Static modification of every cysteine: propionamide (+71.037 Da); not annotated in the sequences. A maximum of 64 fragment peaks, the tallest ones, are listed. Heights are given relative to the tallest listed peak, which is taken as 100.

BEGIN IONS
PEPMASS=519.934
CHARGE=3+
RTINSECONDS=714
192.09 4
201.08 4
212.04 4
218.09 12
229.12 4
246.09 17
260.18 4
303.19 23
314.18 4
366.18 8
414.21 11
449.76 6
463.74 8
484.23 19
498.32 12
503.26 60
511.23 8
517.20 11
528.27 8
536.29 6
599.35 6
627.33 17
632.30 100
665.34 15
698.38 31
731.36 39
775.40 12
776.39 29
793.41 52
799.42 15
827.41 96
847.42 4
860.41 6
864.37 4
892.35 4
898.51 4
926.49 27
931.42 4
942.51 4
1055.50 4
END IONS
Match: VRELEAEVEAEQR (90%)
Modifications: none
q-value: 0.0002
Observed mass: 1556.780 Da
Order not fixed by the main ion series: V1-E5, A10-R13
Peak assignments:
* 229.12 = int EV
* 314.18 = b5++
* 366.18 = y6++
* 414.21 = b7++
* 503.26 = y4+
* 528.27 = b9++
* 599.35 = a5+
* 627.33 = b5+
* 632.30 = y5+
* 698.38 = b6+
* 731.36 = y6+
* 860.41 = y7+
* 926.49 = b8+

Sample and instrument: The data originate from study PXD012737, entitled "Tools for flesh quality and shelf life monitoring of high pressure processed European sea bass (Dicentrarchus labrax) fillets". The sample is from Dicentrarchus labrax. Recorded for this sample: run type: pooled QC. The peptides come from proteins digested with trypsin. The spectra were recorded on TripleTOF 5600.